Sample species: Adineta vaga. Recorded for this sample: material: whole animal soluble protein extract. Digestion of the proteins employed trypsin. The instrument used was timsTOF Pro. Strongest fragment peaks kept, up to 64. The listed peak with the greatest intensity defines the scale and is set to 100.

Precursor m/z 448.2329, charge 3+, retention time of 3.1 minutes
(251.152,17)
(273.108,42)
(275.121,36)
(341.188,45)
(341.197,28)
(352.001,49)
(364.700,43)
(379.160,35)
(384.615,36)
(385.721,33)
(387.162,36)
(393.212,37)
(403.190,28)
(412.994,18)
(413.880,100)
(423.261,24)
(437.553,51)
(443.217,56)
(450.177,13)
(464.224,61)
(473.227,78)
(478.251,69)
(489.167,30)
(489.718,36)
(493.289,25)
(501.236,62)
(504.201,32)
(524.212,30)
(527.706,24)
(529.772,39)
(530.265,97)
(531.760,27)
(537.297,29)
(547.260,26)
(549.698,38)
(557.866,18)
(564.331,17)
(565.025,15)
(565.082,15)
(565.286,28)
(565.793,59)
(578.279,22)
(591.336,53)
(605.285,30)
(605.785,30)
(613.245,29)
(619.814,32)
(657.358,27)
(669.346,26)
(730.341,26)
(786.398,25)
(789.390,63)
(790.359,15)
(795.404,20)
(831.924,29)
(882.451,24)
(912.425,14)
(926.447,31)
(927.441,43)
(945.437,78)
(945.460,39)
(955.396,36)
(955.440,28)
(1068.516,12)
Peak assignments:
- 341.197: y3 +HGK
- 478.251: y4 +H
- 591.336: y5 +L
- 364.700: y6^2 +H
- 393.212: y7^2 +G
- 945.437: y8 +C(cam)
- 473.227: y8^2
- 529.772: y9^2 +I
- 565.286: y10^2 +A
Call: NVAIC(cam)GHLHHGK
Confidence: 0.99
Modifications: carbamidomethylation on C5
Monoisotopic mass: 1341.6724 Da
Explained intensity: 20%
Backbone bonds with an ion: 8 of 11
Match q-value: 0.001
Precursor neutral mass: 1341.677 Da
Stretches of unproven order: N1-V2, H10-K12